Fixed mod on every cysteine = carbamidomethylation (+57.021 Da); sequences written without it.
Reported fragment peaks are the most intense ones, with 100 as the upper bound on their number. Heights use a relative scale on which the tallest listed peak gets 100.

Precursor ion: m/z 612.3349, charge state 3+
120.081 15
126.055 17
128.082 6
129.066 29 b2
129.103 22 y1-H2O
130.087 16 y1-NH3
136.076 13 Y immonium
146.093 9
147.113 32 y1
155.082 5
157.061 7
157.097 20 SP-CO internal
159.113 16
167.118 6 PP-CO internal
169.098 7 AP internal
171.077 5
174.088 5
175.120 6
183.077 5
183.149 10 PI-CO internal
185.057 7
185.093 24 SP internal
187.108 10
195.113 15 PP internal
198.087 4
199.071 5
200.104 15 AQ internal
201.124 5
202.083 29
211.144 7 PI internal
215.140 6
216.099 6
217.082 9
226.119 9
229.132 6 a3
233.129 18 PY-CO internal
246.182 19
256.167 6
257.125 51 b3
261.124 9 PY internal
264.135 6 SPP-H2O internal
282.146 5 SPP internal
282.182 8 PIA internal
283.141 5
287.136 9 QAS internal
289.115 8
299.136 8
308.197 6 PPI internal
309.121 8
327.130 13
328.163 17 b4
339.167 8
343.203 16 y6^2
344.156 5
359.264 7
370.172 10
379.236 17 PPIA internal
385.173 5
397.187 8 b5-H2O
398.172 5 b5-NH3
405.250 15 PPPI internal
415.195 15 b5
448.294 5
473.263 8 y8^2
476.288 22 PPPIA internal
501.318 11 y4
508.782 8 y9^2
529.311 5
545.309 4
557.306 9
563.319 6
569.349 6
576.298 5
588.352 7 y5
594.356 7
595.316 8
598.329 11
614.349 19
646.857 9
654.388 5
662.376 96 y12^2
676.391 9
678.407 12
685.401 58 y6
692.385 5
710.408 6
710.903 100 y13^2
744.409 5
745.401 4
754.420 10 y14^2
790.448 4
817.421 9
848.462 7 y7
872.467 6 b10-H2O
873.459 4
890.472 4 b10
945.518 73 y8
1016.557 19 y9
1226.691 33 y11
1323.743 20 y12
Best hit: GAQASPPPIAPYPSPTRK, very high, 99%
Modifications: none
Matched intensity: 67%
Bonds covered: 13 of 17
From protein: Inhibitor of nuclear factor kappa-B kinase subunit epsilon (IKBKE, Q14164)
Neutral mass: 1833.983 Da

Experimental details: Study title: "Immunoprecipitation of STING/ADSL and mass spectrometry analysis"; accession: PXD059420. Sampled organism(s): Homo sapiens. The protease here was trypsin. The spectra come from LTQ Orbitrap Elite, and fragmentation was by HCD.